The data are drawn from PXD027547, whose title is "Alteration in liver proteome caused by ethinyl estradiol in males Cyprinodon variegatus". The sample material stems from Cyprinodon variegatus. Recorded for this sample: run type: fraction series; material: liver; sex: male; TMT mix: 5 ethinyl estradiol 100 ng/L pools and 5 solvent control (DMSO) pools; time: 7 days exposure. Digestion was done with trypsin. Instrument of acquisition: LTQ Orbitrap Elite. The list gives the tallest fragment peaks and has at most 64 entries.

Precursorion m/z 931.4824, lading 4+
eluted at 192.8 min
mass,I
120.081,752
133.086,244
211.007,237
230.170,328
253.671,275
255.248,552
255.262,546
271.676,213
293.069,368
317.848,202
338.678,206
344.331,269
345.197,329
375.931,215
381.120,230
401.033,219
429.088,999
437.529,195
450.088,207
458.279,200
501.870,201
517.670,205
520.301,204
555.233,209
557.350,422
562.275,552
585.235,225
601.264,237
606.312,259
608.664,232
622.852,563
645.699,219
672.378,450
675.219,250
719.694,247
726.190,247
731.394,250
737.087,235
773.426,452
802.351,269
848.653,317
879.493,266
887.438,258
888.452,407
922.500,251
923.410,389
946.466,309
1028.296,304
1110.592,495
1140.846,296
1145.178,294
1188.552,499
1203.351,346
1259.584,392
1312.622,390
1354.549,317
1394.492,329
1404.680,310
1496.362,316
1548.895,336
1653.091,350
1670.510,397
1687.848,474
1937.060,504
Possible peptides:
- [+229.1629]-DIVDTN[+0.9840]GAGDAFVGGFLSGLVQDK[+229.1629]PLDQC[+57.0215]VR (prob. 0.90)
Modifications: a TMT 6/10/11-plex tag on the N-terminus, deamidation on N6, a TMT 6/10/11-plex tag on K24 and carbamidomethylation on C29
Elemental formula: C157[13C]8H262N40[15N]2O53S
Calculated monoisotopic mass: 3721.9027 Da
Error: -0.6 ppm
Matched intensity: 28%
Bonds covered: 12 of 30
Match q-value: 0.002
Residues the ladder does not order: G7-D10, F12-L17, S18-D23, P25-D27, Q28-R31
Peak annotations:
y4 562.275
y7 887.438
y8^2 622.852
y14^2 922.500
b1 345.197
b2 458.279
b3 557.350
b4 672.378
b5 773.426
b6 888.452
b10 1188.552
b11 1259.584
F immonium 120.081
whole tag 230.170